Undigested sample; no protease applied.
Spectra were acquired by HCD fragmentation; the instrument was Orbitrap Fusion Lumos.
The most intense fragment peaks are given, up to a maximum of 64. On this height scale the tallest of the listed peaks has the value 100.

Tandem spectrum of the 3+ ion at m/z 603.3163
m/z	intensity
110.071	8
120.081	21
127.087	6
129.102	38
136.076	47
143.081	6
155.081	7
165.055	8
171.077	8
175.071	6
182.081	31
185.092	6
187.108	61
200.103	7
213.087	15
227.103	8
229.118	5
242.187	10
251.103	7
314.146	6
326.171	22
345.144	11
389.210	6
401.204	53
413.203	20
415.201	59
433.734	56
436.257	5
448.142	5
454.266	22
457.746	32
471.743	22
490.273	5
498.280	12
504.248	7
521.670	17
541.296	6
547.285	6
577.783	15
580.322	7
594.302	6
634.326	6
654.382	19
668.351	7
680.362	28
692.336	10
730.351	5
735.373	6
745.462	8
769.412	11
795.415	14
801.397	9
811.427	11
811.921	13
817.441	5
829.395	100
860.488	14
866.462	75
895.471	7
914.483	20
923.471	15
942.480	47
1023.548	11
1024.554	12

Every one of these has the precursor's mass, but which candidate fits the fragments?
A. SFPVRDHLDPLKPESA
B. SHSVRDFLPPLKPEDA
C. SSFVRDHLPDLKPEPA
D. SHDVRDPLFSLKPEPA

C, peptide SSFVRDHLPDLKPEPA.

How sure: 0.99
What each peak is:
110.071: H immonium
120.081: F immonium
175.071: b2
185.092: PD-CO internal
187.108: y2
213.087: PD internal
227.103: PE internal
229.118: DL internal
242.187: LK internal
326.171: LPD internal
413.203: y4
415.201: b7++
433.734: y8++
454.266: PDLK internal
471.743: b8++
490.273: y9++
541.296: y5
577.783: b10++
634.326: b11++
654.382: y6
680.362: PDLKPE internal
692.336: b6
769.412: y7
801.397: a7
811.427: b14++
811.921: b14++ M+1
817.441: y14++
829.395: b7
866.462: y8
914.483: a8
942.480: b8